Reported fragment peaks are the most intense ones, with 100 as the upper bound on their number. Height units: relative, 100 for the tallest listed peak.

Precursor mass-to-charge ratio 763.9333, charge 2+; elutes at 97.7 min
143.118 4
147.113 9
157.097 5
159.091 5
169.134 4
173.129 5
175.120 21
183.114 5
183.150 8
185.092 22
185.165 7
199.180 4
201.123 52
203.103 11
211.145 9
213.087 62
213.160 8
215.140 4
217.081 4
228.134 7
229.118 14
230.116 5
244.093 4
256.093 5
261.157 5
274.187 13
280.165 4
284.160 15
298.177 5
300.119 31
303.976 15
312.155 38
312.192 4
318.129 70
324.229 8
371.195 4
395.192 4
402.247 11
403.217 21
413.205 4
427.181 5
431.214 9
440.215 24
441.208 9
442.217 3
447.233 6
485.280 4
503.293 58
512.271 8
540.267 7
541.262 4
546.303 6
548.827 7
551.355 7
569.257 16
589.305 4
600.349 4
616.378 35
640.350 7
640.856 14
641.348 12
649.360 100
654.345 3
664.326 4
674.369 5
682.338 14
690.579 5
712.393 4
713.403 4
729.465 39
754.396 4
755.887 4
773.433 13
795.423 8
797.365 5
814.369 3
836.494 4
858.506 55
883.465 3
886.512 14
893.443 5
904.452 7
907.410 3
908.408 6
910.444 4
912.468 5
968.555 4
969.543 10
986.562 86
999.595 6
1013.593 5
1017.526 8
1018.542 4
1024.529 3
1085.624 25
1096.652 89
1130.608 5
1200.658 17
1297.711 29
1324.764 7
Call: TTDIPIIVQVWNK (99%)
Modifications: none
Theoretical neutral mass: 1525.8504 Da
Mass error: +1.1 ppm
Explained intensity: 26%
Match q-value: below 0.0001
Protein's organism: Bos taurus
Neutral mass: 1525.852 Da
Residues the ladder does not order: none
Assignments:
y1+: 147.113
Imm-W: 159.091
b2-H2O+: 185.092
b2+: 203.103
y2+: 261.157
b3-H2O+: 300.119
b3+: 318.129
int IPI: 324.229
a4+: 403.217
b4-H2O+: 413.205
b4+: 431.214
y3+: 447.233
y4+: 546.303
y9++: 548.827
int PIIVQ: 551.355
b6+: 641.348
y5+: 674.369
y12++: 713.403
y6+: 773.433
y7+: 886.512
y8+: 999.595
y9+: 1096.652
y11+: 1324.764

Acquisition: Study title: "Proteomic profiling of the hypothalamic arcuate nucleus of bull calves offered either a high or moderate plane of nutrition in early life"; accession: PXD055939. This sample is of Bos taurus origin. The sample: material: hypothalamic arcuate nucleus. The digest was prepared with trypsin. Tandem mass spectra were obtained on Q Exactive HF by means of HCD fragmentation.